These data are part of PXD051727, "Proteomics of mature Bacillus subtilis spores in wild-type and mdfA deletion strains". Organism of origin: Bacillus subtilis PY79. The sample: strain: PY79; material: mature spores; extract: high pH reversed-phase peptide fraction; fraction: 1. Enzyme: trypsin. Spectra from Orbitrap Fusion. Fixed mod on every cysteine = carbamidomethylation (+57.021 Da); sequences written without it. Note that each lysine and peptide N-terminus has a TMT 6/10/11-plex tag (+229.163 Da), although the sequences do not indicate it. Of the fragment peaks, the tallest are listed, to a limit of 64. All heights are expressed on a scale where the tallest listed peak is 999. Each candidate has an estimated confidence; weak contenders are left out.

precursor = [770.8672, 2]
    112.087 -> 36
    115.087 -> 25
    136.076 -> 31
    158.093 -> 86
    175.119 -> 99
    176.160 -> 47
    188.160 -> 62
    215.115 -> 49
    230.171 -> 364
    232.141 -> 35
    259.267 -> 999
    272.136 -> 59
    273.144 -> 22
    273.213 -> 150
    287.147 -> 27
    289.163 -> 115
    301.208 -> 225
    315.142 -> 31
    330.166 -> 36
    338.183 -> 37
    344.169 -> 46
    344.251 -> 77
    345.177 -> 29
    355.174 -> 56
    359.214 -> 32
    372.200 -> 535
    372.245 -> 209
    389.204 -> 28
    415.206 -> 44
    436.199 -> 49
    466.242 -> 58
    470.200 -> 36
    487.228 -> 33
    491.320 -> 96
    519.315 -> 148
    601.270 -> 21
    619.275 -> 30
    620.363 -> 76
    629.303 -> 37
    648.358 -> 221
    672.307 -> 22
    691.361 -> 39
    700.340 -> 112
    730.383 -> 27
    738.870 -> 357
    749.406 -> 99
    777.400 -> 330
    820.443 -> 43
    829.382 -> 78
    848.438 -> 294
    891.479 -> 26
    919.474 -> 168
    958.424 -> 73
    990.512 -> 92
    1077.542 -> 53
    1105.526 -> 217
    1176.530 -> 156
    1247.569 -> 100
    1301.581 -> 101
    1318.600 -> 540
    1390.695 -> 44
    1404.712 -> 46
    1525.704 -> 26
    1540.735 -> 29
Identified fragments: y(1) +R (175.119), y(2) +G (232.141), y(3) +G (289.163), y(4) +M[Oxidation] (436.199), b(1) +A (301.208), b(2) +A (372.245), b(3) +F (519.315), b(4) +E (648.358), b(5) +E (777.400), b(6) +A (848.438), b(7) +A (919.474), b(8) +A (990.512), y(1)-NH3 (158.093), y(2)-NH3 (215.115), y(3)-NH3 (272.136), y(4)-CH4SO (372.200), y(5)-CH4SO (487.228), y(7)-CH4SO (629.303), y(8)-CH4SO (700.340), y(9)-CH4SO (829.382), y(10)-CH4SO (958.424), y(12)-CH4SO (1176.530), a(1) (273.213), a(2) (344.251), a(3) (491.320), a(4) (620.363), a(5) (749.406), a(6) (820.443), a(7) (891.479), prec-CH4SO^2 (738.870), prec (1540.735), immonium R-NH3 (112.087), intact tag (230.171)
Peptide call: AAFEEAAADM[Oxidation]GGR, almost certain, 99%
Modifications: oxidation on M10; Elemental formula: C61[13C]4H102N17[15N]O23S; Precursor mass error: +0.5 ppm; Backbone bonds with an ion: 12 of 12; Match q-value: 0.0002; Protein match: Uncharacterized protein YqjE (yqjE, P54542); Observed mass: 1539.720 Da